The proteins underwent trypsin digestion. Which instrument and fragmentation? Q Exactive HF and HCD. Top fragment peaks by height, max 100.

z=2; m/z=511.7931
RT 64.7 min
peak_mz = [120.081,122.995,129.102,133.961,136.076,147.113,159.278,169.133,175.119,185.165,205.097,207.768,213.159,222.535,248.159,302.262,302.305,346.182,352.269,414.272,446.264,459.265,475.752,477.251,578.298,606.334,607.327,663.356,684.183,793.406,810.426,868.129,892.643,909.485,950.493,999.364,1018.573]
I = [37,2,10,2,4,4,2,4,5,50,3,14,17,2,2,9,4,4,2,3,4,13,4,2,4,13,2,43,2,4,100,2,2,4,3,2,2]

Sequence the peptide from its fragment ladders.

The precursor has m/z 511.7931 and charge 2+, which gives a neutral mass of 1021.572 Da.

y series from the C-terminal end, starting value H2O + H+ (19.018):
y1 175.119: +156.101 = R
y3 346.182: +171.063 = a gap (could be G + N, in either order)
y4 459.265: +113.083 = L/I
y5 606.334: +147.069 = F
y6 663.356: +57.022 = G
y7 810.426: +147.070 = F
y8 909.485: +99.059 = V
Beyond the last y ion, up to the whole peptide (MH+): 113.09 = L/I

Putting the steps together: LVFGFL[gap 171.063]R. This is not a full sequence. Leu and Ile weigh the same, so both are written L.

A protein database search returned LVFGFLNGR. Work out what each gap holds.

171.063: NG, 171.064 by calculation
Peptide mass: 1021.571 Da (calculated).

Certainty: confident, 99%
Interpreted peaks: 120.081 is Imm-F | 175.119 is y1+ | 185.165 is a2+ | 205.097 is int(FG) | 213.159 is b2+ | 346.182 is y3+ | 459.265 is y4+ | 606.334 is y5+ | 663.356 is y6+ | 810.426 is y7+ | 909.485 is y8+